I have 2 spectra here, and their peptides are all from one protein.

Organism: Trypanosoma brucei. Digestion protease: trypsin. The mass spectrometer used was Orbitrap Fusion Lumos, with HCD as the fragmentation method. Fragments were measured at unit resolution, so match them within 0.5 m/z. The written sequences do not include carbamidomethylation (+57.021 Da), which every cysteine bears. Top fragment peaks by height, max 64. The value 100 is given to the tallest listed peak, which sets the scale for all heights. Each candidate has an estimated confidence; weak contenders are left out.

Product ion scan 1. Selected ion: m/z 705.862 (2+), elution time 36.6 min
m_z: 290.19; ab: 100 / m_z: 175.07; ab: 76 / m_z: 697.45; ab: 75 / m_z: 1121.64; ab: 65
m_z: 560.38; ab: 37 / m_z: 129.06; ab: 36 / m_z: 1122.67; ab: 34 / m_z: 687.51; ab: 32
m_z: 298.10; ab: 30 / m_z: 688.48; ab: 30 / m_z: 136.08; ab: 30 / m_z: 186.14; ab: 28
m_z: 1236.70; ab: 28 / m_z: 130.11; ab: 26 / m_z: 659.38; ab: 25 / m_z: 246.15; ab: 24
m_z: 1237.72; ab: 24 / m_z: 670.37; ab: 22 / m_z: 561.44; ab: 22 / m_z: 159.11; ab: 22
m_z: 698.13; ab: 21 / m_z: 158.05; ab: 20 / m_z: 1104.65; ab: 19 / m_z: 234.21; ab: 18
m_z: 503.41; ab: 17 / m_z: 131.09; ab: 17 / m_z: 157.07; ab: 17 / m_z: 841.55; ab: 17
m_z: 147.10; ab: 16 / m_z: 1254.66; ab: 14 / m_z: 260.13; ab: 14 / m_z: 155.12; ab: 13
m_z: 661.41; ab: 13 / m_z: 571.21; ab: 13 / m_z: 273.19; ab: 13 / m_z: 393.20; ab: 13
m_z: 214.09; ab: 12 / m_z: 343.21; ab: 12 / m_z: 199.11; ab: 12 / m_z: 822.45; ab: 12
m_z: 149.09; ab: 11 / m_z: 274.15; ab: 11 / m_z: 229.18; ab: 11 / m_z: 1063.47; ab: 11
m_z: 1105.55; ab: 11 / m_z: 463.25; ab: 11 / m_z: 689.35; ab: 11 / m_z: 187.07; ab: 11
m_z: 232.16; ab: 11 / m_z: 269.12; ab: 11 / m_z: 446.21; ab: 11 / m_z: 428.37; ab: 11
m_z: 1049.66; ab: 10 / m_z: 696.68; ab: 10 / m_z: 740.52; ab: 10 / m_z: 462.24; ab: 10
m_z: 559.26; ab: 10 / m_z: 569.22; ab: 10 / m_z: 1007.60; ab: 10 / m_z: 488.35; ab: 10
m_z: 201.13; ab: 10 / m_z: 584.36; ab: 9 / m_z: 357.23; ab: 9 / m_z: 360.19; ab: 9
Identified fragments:
290.19,y(2)
175.07,y(1)
1121.64,b(9)
129.06,a(1)
1122.67,b(9) isotope
1236.70,b(10)
1237.72,b(10) isotope
158.05,y(1)-NH3
1104.65,b(9)-NH3
157.07,y(1)-H2O
1254.66,y(10)
273.19,y(2)-NH3
1105.55,b(9)-NH3 isotope
269.12,b(2)-NH3
584.36,b(5)
357.23,b(3)
Best candidate: REAINFFKDDR - 0.99

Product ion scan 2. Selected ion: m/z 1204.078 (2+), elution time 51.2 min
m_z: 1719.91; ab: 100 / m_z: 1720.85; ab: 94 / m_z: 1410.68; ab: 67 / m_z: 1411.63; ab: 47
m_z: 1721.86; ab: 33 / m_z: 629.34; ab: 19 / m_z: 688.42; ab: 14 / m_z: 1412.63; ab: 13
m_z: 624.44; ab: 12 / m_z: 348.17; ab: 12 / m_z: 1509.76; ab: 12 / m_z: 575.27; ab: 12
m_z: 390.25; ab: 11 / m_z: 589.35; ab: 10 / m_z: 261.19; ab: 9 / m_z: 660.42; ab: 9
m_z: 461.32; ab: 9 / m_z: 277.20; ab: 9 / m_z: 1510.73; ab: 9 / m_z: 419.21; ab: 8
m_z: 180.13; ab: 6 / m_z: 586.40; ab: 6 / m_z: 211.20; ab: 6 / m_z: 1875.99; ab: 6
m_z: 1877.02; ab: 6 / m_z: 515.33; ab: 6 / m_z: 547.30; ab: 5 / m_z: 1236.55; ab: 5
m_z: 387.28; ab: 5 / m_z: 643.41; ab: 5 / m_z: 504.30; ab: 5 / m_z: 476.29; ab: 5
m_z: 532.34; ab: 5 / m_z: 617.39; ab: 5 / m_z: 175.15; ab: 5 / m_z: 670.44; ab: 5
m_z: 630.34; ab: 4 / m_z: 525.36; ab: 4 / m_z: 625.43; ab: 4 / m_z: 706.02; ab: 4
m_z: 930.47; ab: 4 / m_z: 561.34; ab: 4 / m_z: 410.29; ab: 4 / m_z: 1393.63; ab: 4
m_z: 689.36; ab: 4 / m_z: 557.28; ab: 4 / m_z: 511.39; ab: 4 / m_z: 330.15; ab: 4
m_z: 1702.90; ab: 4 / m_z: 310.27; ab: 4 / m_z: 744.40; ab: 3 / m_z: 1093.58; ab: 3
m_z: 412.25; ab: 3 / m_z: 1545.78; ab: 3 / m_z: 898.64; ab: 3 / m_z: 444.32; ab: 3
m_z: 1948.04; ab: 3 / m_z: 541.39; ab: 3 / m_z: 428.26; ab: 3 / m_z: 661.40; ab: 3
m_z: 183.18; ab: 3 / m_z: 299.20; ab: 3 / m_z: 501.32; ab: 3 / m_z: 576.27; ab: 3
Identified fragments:
1719.91,y(15)
1720.85,y(15) isotope
1410.68,y(12)
1411.63,y(12) isotope
629.34,y(5)
688.42,b(7)
1509.76,y(13)
390.25,b(3)
589.35,b(6)
261.19,b(2)
660.42,a(7)
461.32,b(4)
1510.73,y(13) isotope
1875.99,y(17)
1877.02,y(17) isotope
515.33,b(5)-NH3
387.28,y(3)
504.30,a(5)
532.34,b(5)
175.15,y(1)
670.44,b(7)-H2O
630.34,y(5) isotope
706.02,y(12)²⁺
930.47,y(8)
561.34,a(6)
1393.63,y(12)-NH3
689.36,b(7) isotope
1702.90,y(15)-NH3
744.40,y(6)
1093.58,y(9)
898.64,b(9)
501.32,y(4)
Best candidate: IM(+15.99)EAAGVPIVPGYYGEDQNPDR - 0.99

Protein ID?
3-methylcrotonyl-CoA carboxylase, putative (Tb08.10K10.840, Q57YQ4).

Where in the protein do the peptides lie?
IMEAAGVPIVPGYYGEDQNPDR (132-153), REAINFFKDDR (196-206).

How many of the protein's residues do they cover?
Covered residues: 33/678 (5%).